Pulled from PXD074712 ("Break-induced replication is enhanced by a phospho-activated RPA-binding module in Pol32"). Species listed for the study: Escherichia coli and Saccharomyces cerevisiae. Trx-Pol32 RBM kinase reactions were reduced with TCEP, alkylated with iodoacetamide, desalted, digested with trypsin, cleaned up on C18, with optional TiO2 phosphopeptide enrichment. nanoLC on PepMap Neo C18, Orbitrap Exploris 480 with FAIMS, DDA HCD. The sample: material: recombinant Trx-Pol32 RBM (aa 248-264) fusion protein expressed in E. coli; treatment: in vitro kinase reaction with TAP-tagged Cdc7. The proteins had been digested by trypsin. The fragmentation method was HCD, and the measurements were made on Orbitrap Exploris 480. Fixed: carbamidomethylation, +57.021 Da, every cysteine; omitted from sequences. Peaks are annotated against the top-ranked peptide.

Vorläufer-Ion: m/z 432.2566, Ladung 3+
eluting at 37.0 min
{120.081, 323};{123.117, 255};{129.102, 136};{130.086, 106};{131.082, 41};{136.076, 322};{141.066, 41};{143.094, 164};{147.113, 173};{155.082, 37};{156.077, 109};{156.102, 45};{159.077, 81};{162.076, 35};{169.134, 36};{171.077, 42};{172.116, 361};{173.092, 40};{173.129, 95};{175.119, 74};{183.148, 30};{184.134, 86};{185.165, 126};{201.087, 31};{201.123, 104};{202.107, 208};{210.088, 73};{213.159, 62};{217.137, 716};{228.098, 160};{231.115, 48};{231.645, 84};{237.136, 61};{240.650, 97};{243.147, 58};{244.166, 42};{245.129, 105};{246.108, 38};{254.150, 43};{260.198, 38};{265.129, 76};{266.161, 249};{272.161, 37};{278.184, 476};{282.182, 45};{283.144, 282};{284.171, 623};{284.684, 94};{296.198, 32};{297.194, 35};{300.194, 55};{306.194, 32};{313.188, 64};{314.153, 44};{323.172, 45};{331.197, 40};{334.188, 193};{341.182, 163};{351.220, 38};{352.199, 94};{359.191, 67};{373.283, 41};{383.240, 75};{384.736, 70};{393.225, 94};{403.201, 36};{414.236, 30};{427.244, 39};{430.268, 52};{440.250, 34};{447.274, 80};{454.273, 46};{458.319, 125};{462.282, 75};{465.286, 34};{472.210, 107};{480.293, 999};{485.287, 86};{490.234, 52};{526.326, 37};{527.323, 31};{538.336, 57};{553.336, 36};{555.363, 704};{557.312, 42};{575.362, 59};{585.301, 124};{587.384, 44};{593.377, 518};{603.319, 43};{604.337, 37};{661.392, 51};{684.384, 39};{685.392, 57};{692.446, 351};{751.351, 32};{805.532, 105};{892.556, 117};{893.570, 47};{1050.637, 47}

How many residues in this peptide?
12 residues long.

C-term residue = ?
That is lysine (K).

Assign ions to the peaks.
129.10 -> y1-H2O, 130.09 -> y1-NH3, 147.11 -> y1, 217.14 -> a2, 228.10 -> int. GTS-H2O, 240.65 -> y4++, 245.13 -> b2, 246.11 -> int. GTS, 254.15 -> int. LGT-H2O, 266.16 -> y2-H2O, 272.16 -> int. LGT, 282.18 -> int. SLV-H2O, 284.17 -> y2, 297.19 -> y5++, 300.19 -> int. SLV, 334.19 -> int. PVH, 359.19 -> int. LGTS, 383.24 -> y3, 403.20 -> b4, 447.27 -> int. LPVH, 462.28 -> y4-H2O, 480.29 -> y4, 490.23 -> b5, 585.30 -> b6-H2O, 593.38 -> y5, 603.32 -> b6, 692.45 -> y6, 805.53 -> y7, 892.56 -> y8, 1050.64 -> y10

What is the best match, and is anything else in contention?
MLGTSLVLPVHK
Posterior probability: 99%
Other possibilities: none found

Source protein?
UPF0047 protein YjbQ (yjbQ, P0AF49, Escherichia coli), residues 95 to 106.

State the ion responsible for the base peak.
m/z 480.293 is labelled y4, which refers to the last 4 residues (PVHK), charge 1+.

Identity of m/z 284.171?
For m/z 284.171, the assignment is y2: the last 2 residues (HK), charge 1+.